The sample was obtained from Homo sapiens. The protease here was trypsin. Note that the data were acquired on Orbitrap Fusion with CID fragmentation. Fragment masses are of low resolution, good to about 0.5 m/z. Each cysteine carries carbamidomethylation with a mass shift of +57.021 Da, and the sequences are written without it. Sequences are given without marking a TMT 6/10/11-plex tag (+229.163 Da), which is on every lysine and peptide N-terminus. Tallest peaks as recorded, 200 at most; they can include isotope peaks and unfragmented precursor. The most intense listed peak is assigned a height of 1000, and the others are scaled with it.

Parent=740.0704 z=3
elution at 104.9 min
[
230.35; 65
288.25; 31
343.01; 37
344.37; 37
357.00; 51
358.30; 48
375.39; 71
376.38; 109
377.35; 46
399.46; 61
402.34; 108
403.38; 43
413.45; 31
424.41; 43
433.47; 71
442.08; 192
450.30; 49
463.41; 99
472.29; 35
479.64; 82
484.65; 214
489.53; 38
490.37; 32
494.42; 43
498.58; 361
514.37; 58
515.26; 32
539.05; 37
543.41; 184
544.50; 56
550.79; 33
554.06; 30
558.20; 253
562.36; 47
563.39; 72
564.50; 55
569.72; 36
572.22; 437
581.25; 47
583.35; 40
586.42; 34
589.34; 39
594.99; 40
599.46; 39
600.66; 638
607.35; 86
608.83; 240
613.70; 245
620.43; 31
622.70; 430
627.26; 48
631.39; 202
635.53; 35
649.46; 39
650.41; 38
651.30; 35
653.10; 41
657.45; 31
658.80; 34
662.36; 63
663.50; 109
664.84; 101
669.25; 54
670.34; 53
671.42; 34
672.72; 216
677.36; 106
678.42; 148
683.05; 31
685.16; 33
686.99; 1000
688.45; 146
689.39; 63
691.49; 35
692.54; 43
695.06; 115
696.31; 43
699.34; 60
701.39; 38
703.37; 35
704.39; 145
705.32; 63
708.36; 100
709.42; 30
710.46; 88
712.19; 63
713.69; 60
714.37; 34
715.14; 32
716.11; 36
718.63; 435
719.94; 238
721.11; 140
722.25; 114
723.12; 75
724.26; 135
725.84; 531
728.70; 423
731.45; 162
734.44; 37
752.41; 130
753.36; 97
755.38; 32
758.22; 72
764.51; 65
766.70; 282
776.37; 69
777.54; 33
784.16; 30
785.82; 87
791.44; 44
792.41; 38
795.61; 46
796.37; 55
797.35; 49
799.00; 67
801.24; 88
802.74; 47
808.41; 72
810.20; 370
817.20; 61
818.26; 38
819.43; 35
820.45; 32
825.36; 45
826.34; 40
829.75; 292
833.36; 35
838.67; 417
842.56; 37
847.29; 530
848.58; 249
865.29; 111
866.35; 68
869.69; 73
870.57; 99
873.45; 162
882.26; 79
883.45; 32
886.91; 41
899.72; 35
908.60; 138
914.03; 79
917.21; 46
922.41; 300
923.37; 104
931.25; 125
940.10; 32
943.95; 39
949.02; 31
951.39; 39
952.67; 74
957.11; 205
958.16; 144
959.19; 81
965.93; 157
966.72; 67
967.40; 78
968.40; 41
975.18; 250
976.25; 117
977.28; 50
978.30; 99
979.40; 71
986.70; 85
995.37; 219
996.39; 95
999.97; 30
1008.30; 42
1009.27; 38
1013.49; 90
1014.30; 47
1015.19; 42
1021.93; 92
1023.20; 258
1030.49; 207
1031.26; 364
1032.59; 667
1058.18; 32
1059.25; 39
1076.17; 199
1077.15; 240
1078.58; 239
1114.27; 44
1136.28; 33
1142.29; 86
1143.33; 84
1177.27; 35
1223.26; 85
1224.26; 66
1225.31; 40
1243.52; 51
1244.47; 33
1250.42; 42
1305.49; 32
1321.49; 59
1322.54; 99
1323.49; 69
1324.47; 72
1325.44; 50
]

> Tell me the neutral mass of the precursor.
2217.189 Da, where the mass equals 3 times (m/z − 1.00728).

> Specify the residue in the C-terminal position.
It is arginine (R).

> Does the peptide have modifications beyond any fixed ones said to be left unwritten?
The answer is no.

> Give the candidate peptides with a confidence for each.
QRPTIGLFTQCSGPASLR [firm]

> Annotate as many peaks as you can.
b7 2+ (498.58), b8 2+ (572.22), b9 2+ (622.70), b10-H2O 2+ (677.36), b4 (712.19), b11 2+ (766.70), b12 2+ (810.20), b5 (825.36), b13 2+ (838.67), y8 (847.29), b6-NH3 (865.29), b6-NH3 M+1 (866.35), b15 2+ (922.41), y17 2+ (931.25), b16 2+ (965.93), y9 (975.18), y9 M+1 (976.25), b7 (995.37), b7 M+1 (996.39), b17-H2O 2+ (1013.49), y10 (1076.17), y11 (1223.26), y11 M+1 (1224.26), b9 (1243.52), b9 M+1 (1244.47)

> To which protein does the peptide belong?
Slit homolog 1 protein (SLIT1, O75093), residues 232 to 249.

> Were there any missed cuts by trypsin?
None.